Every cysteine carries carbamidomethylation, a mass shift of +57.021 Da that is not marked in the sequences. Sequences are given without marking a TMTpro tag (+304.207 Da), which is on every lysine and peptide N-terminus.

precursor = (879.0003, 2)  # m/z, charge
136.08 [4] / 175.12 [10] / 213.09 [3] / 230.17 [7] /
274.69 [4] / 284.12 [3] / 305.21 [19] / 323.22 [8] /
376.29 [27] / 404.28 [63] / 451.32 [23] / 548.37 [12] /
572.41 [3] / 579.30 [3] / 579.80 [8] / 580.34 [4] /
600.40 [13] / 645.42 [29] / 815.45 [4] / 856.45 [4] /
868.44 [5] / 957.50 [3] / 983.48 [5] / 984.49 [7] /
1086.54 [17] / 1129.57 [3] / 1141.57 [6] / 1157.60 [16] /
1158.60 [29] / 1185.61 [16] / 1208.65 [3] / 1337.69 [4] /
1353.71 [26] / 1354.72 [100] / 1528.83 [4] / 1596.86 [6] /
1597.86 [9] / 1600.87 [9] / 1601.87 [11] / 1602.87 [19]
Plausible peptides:
1. VPVPPNVAFELDR, 0.90
Modifications: only the fixed ones
Chemical formula: C75[13C]7H130N18[15N]2O22
Calculated monoisotopic mass: 1755.9844 Da
Error: +0.9 ppm
Share of listed intensity explained: 33%
Bonds covered: 3 of 12
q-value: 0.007
Source protein: Rho guanine nucleotide exchange factor 1 (ARHGEF1, Q92888)
Residues: 112-124
Taxon: Homo sapiens
Observed mass: 1755.986 Da
Annotated peaks:
y1 175.12
tag ion 305.21
a1 376.29
b1 404.28
a3 572.41
y10++ 579.30
b3 600.40
y10 1157.60
y12 1353.71
Probably co-isolated: FQFETEVPDAYNM[+15.9949]VPPK/3 at m/z 879.46, with y1 451.32, y2 548.37, b2 580.34, y3 645.42, b4 856.45, b5 957.50, b6 1086.54, b7 1185.61

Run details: The biological material was derived from Homo sapiens. The peptides come from proteins digested with trypsin. Run on Orbitrap Fusion Lumos, fragmented with HCD.